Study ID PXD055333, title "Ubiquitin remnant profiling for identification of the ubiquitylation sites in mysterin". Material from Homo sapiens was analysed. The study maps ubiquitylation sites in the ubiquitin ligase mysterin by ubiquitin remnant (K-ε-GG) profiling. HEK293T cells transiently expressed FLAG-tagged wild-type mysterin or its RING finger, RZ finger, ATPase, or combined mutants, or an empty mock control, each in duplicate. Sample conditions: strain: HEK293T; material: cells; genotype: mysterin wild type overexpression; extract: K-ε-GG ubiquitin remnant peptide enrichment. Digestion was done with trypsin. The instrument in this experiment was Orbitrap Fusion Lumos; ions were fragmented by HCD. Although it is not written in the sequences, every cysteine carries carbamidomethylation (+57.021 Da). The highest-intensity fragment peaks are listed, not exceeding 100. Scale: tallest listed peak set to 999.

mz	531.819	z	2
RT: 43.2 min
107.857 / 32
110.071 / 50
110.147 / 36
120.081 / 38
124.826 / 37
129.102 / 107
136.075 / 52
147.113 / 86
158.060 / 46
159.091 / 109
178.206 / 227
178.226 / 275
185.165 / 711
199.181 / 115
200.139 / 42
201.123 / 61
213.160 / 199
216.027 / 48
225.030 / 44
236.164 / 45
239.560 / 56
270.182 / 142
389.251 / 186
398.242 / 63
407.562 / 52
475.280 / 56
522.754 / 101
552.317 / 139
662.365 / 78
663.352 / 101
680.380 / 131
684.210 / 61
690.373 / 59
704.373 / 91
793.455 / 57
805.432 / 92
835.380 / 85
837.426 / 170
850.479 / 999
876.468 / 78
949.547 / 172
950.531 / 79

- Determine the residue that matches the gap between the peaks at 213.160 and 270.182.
  Observed 57.022, residue mass 57.021, matched to glycine (G).

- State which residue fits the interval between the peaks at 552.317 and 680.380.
  Gap: 128.063 | Match: glutamine (Q) | Residue mass: 128.059

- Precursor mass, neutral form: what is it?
  1061.623 Da, i.e. (m/z − 1.00728) × 2.

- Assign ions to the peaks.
  147.113 → y1
389.251 → y2
552.317 → y3
680.380 → y4
793.455 → y5
850.479 → y6
949.547 → y7
475.280 → y7++
213.160 → b2
270.182 → b3
129.102 → y1-H2O
662.365 → y4-H2O
663.352 → y4-NH3
185.165 → a2
398.242 → internal VGLQ
136.075 → imm Y

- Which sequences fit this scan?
  1. IVGLQYK(gg)K (confidence 98%)

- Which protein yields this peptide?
  DNA topoisomerase 2-alpha (TOP2A, P11388), residues 513 to 520 (not unique: other genes encoding it, 1).